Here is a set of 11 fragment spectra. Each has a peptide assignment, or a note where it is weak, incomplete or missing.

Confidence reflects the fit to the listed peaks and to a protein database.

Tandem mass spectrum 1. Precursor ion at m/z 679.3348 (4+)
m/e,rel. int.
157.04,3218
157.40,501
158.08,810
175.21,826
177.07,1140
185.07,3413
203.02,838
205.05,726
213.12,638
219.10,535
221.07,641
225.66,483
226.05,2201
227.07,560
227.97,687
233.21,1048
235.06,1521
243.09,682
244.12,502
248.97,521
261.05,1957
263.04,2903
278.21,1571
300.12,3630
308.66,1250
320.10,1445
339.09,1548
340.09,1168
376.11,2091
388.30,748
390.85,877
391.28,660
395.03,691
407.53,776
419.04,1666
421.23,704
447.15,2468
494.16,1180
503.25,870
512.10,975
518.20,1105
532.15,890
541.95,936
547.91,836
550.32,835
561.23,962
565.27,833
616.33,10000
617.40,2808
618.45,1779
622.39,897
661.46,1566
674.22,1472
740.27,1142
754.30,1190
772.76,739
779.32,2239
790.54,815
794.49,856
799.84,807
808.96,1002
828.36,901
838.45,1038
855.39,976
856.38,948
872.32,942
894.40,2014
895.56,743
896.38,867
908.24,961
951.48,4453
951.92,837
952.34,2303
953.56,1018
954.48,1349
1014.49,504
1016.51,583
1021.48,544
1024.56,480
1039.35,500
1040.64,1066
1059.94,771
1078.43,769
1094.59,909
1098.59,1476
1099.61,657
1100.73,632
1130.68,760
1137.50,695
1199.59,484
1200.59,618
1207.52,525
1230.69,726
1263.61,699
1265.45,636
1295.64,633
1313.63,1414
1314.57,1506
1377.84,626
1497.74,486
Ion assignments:
- y2, 278.21
- y3, 391.28
- y5, 616.33
- y5^2, 308.66
- y6, 779.32
- y7, 894.40
- y8, 951.48
- y10, 1199.59
- y17^2, 1021.48
- y21^2, 1265.45
- b2, 185.07
- b3, 300.12
- b4, 447.15
- b11, 1313.63
- b14^2, 808.96
- y2-NH3, 261.05
- b11-H2O, 1295.64
- b13-H2O, 1497.74
- a2, 157.04
- b14-H2O^2 or y20-H2O^3, 799.84
- y9 or b19^2, 1098.59
- y5+i, 617.40
- y7+i, 895.56
Best candidate: ALDFILGW(+31.99)HLDTTTFGDYPQIMK (prob. 80%)
Observed mass: 2713.310 Da

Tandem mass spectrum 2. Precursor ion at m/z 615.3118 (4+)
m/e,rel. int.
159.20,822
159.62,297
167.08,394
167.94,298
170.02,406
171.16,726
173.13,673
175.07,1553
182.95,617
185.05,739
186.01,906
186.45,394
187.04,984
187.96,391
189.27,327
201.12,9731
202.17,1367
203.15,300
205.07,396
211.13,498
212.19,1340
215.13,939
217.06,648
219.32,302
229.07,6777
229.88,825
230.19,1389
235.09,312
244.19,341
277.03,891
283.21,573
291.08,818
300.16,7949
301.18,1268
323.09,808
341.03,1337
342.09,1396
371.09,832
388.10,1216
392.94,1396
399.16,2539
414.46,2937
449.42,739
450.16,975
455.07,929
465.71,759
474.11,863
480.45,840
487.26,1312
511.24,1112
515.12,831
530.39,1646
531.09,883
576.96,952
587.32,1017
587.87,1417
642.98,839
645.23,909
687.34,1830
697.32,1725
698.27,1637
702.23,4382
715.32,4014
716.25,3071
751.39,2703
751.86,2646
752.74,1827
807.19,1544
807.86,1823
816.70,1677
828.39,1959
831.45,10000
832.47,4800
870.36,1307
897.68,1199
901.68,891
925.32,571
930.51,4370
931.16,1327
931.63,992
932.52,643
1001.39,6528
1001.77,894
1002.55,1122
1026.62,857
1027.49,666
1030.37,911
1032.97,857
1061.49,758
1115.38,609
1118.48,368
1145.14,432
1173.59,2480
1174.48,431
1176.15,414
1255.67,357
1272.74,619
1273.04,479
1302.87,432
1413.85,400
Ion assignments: nothing assigned
Best candidate: unknown
Observed mass: 2457.218 Da

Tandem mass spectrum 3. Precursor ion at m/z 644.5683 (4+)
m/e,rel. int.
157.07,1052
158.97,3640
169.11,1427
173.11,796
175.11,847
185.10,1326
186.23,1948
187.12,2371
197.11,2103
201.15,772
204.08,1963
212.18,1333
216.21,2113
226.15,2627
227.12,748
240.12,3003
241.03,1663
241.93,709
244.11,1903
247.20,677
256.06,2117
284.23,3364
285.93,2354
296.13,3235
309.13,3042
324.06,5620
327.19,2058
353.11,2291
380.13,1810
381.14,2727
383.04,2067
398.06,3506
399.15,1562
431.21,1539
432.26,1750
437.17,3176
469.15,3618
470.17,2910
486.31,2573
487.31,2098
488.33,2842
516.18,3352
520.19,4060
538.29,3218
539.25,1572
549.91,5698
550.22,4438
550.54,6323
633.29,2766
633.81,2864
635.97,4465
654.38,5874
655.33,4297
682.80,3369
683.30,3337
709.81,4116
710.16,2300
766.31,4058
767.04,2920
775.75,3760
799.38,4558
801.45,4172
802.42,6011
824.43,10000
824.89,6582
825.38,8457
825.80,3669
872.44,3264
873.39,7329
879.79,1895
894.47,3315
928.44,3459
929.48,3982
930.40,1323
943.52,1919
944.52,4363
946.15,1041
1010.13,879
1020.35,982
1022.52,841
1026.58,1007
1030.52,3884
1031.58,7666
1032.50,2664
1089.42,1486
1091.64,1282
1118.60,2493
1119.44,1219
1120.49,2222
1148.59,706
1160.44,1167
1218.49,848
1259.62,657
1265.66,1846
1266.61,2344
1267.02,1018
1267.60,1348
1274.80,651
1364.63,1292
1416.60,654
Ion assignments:
- y1, 204.08
- y4, 488.33
- y6, 766.31
- y8, 894.47
- y9, 1031.58
- y10, 1118.60
- y11, 1265.66
- y11^2, 633.81
- y12, 1364.63
- y12^2, 682.80
- y13^2, 775.75
- y14^2, 824.43
- y14^3, 550.22
- y16^2, 946.15
- b2, 324.06
- b3, 437.17
- b4, 538.29
- b6, 799.38
- b7, 928.44
- y1-NH3, 187.12
- y13-H2O^2, 767.04
- b4-H2O, 520.19
- a2, 296.13
- imm(W), 158.97
- y9+i, 1032.50
- y10+i, 1119.44
Best candidate: HWITFNEPWVFSHAGYDVGKK(+57.02) (prob. 70%)
Observed mass: 2574.244 Da

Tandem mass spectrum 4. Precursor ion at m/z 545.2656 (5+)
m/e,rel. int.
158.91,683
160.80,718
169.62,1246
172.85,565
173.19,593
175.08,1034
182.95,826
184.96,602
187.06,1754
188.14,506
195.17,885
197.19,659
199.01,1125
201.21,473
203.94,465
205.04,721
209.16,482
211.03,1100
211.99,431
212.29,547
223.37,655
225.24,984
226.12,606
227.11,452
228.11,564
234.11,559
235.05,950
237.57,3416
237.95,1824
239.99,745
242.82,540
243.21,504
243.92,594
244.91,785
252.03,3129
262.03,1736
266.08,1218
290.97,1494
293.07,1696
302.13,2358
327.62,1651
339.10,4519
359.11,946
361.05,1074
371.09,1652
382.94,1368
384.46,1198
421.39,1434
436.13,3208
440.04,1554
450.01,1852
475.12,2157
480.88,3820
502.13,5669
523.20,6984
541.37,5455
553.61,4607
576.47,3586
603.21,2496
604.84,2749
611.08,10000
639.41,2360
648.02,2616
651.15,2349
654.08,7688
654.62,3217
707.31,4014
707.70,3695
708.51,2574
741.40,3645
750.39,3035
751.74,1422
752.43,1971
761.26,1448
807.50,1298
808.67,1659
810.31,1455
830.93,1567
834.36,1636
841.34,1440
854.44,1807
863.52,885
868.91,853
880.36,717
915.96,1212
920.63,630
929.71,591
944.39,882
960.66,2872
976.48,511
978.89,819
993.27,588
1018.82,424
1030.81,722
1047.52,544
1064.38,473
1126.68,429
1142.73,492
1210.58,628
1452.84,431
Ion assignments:
- y1, 175.08
- y3, 436.13
- y4, 523.20
- y4^2, 262.03
- y6, 750.39
- y7, 863.52
- y8^2, 480.88
- y9, 1047.52
- y13^2, 761.26
- y14^3, 553.61
- y15^2, 880.36
- y16^2, 915.96
- y16^3, 611.08
- y17^3, 654.08
- y18^3, 707.31
- y19^3, 741.40
- b2, 252.03
- b3, 339.10
- b4, 502.13
- b5, 603.21
- b5^2, 302.13
- b9, 1064.38
- y13-H2O^2, 752.43
- b2-H2O, 234.11
- b2-NH3, 235.05
Best candidate: HNSYTC(+57.02)EATHK(+57.02)TSTSPIVKSFNR (prob. 55%); else HNSYTC(+57.02)EATH(+57.02)KTSTSPIVKSFNR (prob. 15%)
The peaks do not settle the modification site.
Observed mass: 2721.292 Da

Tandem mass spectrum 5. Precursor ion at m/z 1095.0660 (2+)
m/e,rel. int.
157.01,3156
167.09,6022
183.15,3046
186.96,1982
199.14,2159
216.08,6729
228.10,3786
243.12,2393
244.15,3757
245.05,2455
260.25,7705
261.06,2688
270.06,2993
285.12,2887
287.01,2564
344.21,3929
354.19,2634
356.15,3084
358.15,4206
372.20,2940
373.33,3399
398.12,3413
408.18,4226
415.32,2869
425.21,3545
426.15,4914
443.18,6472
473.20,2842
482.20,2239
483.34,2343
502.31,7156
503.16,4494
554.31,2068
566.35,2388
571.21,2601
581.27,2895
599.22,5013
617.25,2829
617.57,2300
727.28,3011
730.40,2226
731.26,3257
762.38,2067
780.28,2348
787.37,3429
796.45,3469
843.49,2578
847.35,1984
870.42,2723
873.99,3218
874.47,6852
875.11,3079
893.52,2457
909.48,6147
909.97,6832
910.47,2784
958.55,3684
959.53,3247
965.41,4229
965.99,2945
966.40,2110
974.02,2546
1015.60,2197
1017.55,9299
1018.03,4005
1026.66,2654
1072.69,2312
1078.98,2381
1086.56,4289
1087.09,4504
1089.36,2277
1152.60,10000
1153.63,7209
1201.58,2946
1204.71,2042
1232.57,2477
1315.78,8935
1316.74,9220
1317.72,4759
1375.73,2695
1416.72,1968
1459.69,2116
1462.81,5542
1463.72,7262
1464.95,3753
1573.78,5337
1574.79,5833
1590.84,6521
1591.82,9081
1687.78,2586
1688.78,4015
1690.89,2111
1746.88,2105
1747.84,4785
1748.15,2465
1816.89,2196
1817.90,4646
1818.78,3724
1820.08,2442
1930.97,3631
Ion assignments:
- y2, 260.25
- y3, 373.33
- y4, 502.31
- y5, 617.25
- y6, 730.40
- y7, 843.49
- y8, 958.55
- y9, 1152.60
- y10, 1315.78
- y11, 1462.81
- y12, 1590.84
- y14, 1746.88
- y14^2, 873.99
- y15, 1817.90
- y15^2, 909.97
- b2, 157.01
- b3, 244.15
- b4, 372.20
- b5, 443.18
- b7, 599.22
- b8, 727.28
- b9, 874.47
- b13, 1459.69
- b15, 1687.78
- b16, 1816.89
- y2-NH3, 243.12
- b4-H2O, 354.19
- b5-H2O, 425.21
- b6-H2O, 482.20
- b6-NH3, 483.34
- b7-H2O, 581.27
- a3, 216.08
- a4, 344.21
- a5, 415.32
- y9+i, 1153.63
- y10+i, 1316.74
- y15+i, 1818.78
Best candidate: GVSQAGVQFYH(+57.02)DLIDELIK (prob. 60%); else GVSQAGVQFYHD(+57.02)LIDELIK (prob. 15%)
The peaks do not settle the modification site.
Observed mass: 2188.117 Da

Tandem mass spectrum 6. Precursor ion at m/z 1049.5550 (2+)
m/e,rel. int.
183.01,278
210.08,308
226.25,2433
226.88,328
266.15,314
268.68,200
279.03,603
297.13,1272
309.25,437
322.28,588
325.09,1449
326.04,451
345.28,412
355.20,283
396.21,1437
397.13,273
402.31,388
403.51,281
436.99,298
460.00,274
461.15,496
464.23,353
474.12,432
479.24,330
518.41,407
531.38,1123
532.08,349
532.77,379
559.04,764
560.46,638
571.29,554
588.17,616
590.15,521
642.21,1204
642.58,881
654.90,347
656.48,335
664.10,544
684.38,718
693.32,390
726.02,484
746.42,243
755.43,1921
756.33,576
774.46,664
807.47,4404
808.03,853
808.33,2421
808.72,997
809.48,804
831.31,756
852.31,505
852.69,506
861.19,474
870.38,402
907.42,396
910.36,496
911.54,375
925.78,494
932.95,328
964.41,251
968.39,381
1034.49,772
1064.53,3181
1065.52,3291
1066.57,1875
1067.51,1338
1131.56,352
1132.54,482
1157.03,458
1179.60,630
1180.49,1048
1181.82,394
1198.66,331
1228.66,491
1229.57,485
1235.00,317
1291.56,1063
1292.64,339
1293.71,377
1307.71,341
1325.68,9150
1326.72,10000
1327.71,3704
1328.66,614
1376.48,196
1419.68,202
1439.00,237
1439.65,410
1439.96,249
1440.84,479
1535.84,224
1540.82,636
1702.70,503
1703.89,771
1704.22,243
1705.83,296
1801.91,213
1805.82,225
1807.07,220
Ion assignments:
- y4, 461.15
- y8, 1034.49
- y9, 1131.56
- y10, 1228.66
- y11, 1325.68
- y15, 1801.91
- b3, 297.13
- b4, 396.21
- b8, 870.38
- b10, 1064.53
- y7-H2O, 831.31
- y11-H2O, 1307.71
- b3-H2O, 279.03
- b6-H2O, 642.21
- b7-H2O, 755.43
- a5, 531.38
- b4+i, 397.13
Best candidate: APQVYTIPPPK(+57.02)EQMAKDK (prob. 35%); else APQVYTIPPPKEQMAK(+57.02)DK (prob. 15%); else APQVYTIPPPKEQM(+57.02)AKDK (prob. 10%); else APQVYTIPPPKE(+57.02)QMAKDK (prob. 5%)
The peaks do not settle the modification site.
Observed mass: 2097.095 Da

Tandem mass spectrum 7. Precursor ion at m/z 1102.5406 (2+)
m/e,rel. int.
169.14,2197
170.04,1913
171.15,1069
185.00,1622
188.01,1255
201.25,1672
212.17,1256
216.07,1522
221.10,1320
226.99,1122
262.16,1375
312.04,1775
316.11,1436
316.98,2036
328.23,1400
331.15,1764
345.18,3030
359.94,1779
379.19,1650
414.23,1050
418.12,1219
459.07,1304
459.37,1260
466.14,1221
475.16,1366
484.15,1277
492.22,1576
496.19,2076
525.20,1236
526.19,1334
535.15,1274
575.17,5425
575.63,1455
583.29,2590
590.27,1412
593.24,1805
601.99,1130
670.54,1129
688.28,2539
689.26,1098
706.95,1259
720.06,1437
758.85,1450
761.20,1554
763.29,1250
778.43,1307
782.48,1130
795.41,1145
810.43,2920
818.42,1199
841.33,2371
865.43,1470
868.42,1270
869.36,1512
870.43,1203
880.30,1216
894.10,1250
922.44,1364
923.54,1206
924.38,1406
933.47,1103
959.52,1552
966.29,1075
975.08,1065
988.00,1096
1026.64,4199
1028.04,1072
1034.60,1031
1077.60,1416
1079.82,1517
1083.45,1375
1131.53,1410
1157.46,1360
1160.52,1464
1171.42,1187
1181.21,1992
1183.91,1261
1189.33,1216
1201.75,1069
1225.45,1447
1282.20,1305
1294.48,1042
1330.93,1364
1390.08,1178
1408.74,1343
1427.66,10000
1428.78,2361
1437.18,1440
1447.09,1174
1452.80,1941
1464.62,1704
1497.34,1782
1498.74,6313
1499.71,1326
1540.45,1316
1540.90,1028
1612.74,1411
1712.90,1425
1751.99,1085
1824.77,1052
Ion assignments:
- y5, 525.20
- y8, 810.43
- y9, 923.54
- y13, 1427.66
- y14, 1498.74
- y16, 1712.90
- b2, 216.07
- b3, 345.18
- b4, 492.22
- b5, 593.24
- b5-H2O, 575.17
- b6-H2O, 688.28
- a2, 188.01
- b6-H2O+i, 689.26
- y13+i, 1428.78
- y14+i, 1499.71
Best candidate: (+57.02)-SAEFTLAPDEYITALSAYGK (prob. 70%)
Observed mass: 2203.067 Da

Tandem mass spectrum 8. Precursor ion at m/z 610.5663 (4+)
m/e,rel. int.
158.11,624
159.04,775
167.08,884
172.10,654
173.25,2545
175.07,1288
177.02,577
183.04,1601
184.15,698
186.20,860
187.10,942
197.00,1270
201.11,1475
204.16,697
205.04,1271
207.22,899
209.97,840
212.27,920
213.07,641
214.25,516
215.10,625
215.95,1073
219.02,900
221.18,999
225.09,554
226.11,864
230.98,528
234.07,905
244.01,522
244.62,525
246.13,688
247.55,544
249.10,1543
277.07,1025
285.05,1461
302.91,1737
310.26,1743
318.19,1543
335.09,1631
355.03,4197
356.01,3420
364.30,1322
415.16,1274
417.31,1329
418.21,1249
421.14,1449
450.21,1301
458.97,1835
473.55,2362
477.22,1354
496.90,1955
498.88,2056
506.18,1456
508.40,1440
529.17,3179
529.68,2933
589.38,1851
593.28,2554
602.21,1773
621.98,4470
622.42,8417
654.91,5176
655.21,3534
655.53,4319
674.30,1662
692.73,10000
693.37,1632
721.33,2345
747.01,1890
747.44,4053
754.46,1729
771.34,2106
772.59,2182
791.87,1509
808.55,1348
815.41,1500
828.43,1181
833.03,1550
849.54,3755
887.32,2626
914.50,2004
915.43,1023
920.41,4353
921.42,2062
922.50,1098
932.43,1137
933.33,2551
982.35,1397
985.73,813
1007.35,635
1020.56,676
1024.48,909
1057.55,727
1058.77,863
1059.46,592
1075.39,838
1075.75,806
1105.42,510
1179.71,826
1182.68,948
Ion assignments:
- y1, 175.07
- y3, 421.14
- y7, 849.54
- y8, 920.41
- y9, 1057.55
- y9^2, 529.17
- y11^2, 621.98
- y14^2, 791.87
- y16^2, 932.43
- y17^2, 982.35
- y17^3, 655.21
- y18^3, 692.73
- y19^3, 747.44
- b2, 201.11
- b3, 364.30
- b4, 477.22
- b19^2, 1059.46
- y1-NH3, 158.11
- y8+i, 921.42
Best candidate: EAYLVSH(+57.02)NLLNAHAEAVEVFR (prob. 70%)
Observed mass: 2438.236 Da

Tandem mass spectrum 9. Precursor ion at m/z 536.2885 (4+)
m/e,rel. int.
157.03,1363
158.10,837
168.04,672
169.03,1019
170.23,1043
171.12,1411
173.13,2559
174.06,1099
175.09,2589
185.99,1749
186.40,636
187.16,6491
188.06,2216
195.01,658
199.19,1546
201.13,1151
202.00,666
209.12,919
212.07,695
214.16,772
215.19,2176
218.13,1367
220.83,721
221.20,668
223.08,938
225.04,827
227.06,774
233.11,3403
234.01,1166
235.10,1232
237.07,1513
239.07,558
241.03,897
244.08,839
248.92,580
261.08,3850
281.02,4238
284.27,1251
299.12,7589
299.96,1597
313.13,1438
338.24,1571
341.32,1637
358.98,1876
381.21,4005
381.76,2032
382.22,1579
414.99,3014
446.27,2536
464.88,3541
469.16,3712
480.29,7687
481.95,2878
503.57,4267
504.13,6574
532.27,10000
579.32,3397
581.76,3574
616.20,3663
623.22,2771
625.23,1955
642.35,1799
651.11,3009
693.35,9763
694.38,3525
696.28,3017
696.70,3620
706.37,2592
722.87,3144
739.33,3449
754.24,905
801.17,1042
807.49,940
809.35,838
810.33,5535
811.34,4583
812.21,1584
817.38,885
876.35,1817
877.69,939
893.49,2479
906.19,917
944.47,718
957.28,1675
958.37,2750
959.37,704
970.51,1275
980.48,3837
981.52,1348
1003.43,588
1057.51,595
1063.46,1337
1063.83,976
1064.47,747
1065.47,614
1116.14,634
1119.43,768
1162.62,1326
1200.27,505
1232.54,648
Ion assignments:
- y2, 218.13
- y3, 381.21
- y4, 480.29
- y5, 579.32
- y6, 693.35
- y8, 893.49
- y9, 980.48
- b3^2, 212.07
- b4^2, 261.08
- b6, 706.37
- b10, 1063.46
- b10^2, 532.27
- b11, 1162.62
- b11^2, 581.76
- b12^2, 625.23
- y2-NH3, 201.13
- b12-NH3, 1232.54
- b8^2 or b13^3, 446.27
- y6+i, 694.38
- y9+i, 981.52
Best candidate: K(+57.02)VHVGQGQDGVSSINVVYAK (prob. 35%); else (+57.02)-KVHVGQGQDGVSSINVVYAK (prob. 25%); else KVH(+57.02)VGQGQDGVSSINVVYAK (prob. 15%)
The peaks do not settle the modification site.
Observed mass: 2141.125 Da

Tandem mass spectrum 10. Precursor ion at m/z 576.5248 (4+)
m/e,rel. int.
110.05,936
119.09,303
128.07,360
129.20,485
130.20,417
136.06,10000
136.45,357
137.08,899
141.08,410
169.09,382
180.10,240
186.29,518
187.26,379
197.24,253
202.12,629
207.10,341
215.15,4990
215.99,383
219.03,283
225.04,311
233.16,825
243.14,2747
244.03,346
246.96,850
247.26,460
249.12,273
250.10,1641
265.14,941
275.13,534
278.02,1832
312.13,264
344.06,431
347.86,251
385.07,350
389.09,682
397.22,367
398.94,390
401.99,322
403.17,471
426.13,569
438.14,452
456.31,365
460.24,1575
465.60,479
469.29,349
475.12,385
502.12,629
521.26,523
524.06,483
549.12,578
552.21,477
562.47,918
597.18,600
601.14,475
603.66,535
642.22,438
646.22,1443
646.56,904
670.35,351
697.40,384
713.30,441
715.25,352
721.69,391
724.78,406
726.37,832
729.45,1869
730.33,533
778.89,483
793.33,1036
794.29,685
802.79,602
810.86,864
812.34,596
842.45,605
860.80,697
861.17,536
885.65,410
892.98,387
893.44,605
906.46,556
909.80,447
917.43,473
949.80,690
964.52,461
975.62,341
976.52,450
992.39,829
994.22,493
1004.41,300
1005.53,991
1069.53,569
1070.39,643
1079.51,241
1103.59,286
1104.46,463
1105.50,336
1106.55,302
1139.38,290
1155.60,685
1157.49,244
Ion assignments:
- y2, 275.13
- y3, 460.24
- y5, 646.22
- y6, 793.33
- y7, 906.46
- y8, 1069.53
- y13^2, 810.86
- b2, 243.14
- a2, 215.15
- imm(H), 110.05
- imm(Y), 136.06
- y6+i, 794.29
Best candidate: LEYNYNSHNVYIM(+15.99)ADK(+57.02)QK (prob. 45%); else LEYNYNSHNVYIM(+15.99)AD(+57.02)KQK (prob. 30%)
The peaks do not settle the modification site.
Observed mass: 2302.070 Da

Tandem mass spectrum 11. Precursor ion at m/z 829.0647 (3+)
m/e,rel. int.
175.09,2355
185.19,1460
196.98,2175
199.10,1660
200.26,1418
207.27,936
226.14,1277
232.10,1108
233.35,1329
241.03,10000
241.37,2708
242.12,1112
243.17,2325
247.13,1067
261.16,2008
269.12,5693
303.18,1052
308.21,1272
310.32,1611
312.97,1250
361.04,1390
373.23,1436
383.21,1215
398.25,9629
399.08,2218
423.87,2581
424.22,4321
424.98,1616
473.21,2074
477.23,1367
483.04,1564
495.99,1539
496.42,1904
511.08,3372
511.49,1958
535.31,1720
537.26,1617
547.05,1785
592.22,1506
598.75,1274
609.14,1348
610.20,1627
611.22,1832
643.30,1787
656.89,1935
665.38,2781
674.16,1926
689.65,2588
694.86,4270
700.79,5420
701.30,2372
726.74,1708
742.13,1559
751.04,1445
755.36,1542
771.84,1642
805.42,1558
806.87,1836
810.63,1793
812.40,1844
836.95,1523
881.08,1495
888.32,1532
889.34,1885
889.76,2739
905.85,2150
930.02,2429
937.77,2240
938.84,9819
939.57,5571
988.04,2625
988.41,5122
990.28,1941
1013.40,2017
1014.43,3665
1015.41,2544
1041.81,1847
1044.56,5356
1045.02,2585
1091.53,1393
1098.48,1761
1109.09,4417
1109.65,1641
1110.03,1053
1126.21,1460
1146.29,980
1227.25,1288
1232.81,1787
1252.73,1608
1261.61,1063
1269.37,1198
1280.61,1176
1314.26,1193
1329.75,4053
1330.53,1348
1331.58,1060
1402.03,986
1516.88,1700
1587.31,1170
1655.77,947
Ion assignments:
- y1, 175.09
- y10, 1329.75
- y10^2, 665.38
- y11^2, 700.79
- y15^2, 938.84
- y16^2, 988.41
- y17^2, 1044.56
- y18^2, 1109.09
- b2, 269.12
- b3, 398.25
- b4, 511.08
- b5, 610.20
- b7-H2O, 805.42
- a2, 241.03
- b3+i, 399.08
Best candidate: (+26.02)-ELELVVNFDAPNHYEDYVHR (prob. 85%)
Error: +0.5 ppm; Bond coverage: 7 of 19; Observed mass: 2484.172 Da; Residues the ladder does not order: E1-L2, V6-D9, P11-H19

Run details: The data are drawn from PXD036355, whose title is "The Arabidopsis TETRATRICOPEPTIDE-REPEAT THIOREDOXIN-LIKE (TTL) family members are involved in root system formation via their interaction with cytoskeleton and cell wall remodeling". Sample source (organism): Arabidopsis thaliana. Enzyme used for proteolysis: trypsin. Instrument | Orbitrap Fusion. Fragment m/z values are accurate only to about 0.5.